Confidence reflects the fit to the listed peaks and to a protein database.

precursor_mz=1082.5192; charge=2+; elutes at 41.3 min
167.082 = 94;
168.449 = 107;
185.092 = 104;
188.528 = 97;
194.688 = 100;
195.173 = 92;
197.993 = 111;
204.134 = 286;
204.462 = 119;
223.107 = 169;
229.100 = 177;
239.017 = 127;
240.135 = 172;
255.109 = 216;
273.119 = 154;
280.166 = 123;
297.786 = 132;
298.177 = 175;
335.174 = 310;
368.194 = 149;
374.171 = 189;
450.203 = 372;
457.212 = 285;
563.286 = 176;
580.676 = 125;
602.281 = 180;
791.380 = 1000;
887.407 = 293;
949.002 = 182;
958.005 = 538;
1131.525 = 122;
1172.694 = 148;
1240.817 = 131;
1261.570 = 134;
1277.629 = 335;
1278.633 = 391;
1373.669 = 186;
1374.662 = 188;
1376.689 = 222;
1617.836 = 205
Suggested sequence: NGTLEEKDPFELPMIDMGK
Estimated probability: 90%
Theoretical neutral mass: 2163.0228 Da
Precursor error: +0.5 ppm
Intensity explained: 57%
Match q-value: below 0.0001
Measured neutral mass: 2163.024 Da
Residues the ladder does not order: N1-T3, L4-D8, P9-F10, E11-L12, P13-M14, G18-K19
Peak identities: y(2) 204.13 | internal PM 229.10 | b(3)-18 255.11 | b(3) 273.12 | y(3) 335.17 | b(4)-18 368.19 | internal PFE 374.17 | y(4) 450.20 | internal PMID 457.21 | y(5) 563.29 | y(7) 791.38 | b(8) 887.41 | b(10) 1131.53 | y(11) 1277.63 | y(11) iso1 1278.63 | b(12) 1373.67 | b(12) iso1 1374.66

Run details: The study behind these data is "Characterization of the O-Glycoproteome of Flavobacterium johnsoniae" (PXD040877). Sample source (organism): Flavobacterium johnsoniae UW101. Conditions of this sample: strain: UW101; extract: SDS-PAGE gel bands, trypsin digest. Protease for the digest: trypsin. Mass spectrometer used: Orbitrap Fusion Lumos.